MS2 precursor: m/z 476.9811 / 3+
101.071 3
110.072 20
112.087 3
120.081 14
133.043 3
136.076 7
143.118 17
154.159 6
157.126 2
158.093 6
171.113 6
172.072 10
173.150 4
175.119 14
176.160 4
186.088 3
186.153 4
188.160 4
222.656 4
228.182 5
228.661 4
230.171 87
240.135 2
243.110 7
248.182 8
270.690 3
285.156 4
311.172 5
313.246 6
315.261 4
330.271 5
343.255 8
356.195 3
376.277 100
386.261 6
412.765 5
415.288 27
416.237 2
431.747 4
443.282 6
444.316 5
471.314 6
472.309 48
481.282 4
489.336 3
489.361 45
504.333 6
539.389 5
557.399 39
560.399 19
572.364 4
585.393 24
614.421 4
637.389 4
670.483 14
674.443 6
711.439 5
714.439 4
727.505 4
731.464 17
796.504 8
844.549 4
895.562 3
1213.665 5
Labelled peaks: 376.277 [y1], 489.361 [y2], 560.399 [y3], 674.443 [y4], 731.464 [y5], 844.549 [y6], 415.288 [b2], 472.309 [b3], 585.393 [b4], 714.439 [y5-NH3], 444.316 [a3], 557.399 [a4], 143.118 [int. GI-CO], 158.093 [int. NA-CO], 171.113 [int. GI], 172.072 [int. GN], 186.088 [int. NA], 243.110 [int. GNA], 285.156 [int. LGN], 356.195 [int. LGNA], 230.171 [tag ion]
Peptide call: GK[+229.1629]GILGNAIK[+229.1629]
Posterior probability: 99%
Modified residues: a TMT 6/10/11-plex tag on K2 and a TMT 6/10/11-plex tag on K10
Chemical formula: C59[13C]8H119N15[15N]2O16
Calculated monoisotopic mass: 1427.9230 Da
Error: -1.1 ppm
Bonds covered: 8 of 9
Taxon: Homo sapiens
Neutral mass: 1427.921 Da
Residues whose order the peaks leave open: G1-K2

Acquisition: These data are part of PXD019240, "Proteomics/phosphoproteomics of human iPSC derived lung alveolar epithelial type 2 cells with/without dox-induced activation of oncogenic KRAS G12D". The biological material was derived from Homo sapiens. Experimental condition: strain: iPSC line with NKX2-1 GFP and SFTPC tdTomato reporters; material: iPSC-derived alveolar epithelial type 2 cells; genotype: doxycycline-inducible KRAS G12D in AAVS1; extract: whole proteome; tmt mix: doxycycline vs vehicle. Peptides were generated by digestion with trypsin. The mass spectrometer used for acquisition was Q Exactive HF-X. Fragment m/z values are singly charged equivalents where a charge could be assigned, and as recorded otherwise.